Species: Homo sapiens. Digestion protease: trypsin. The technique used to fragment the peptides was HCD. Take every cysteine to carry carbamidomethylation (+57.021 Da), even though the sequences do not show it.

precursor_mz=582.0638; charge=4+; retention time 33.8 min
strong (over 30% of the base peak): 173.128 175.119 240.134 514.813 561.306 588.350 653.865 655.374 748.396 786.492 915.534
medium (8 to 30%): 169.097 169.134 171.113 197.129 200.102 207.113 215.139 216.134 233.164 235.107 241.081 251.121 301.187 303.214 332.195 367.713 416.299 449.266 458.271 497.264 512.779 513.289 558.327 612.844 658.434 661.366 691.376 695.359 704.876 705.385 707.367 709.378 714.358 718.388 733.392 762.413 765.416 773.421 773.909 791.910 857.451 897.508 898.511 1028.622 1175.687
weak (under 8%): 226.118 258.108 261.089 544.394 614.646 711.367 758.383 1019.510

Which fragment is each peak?
y1 +R: 175.119
y2 +K: 303.214
y3 +L: 416.299
y4 +K: 544.394
y5 +N: 658.434
y6 +Q: 786.492
y7 +E: 915.534
y7^2+: 458.271
y8 +I: 1028.622
y8^2+: 514.813
y9 +F: 1175.687
y9^2+: 588.350
y10^2+ +M: 653.865
y11^2+ +E: 718.388
b6: 691.376
b7 +A: 762.413
b9 +QE: 1019.510
y7-17: 898.511
y7-18^2+: 449.266
y11-18^2+: 709.378
y12-17^2+: 773.909
internal AQ: 200.102
internal SF-28: 207.113
internal SF: 235.107
internal QE: 258.108
internal EM: 261.089

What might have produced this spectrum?
1) KKAESFAQEMFIEQNKLKR, firm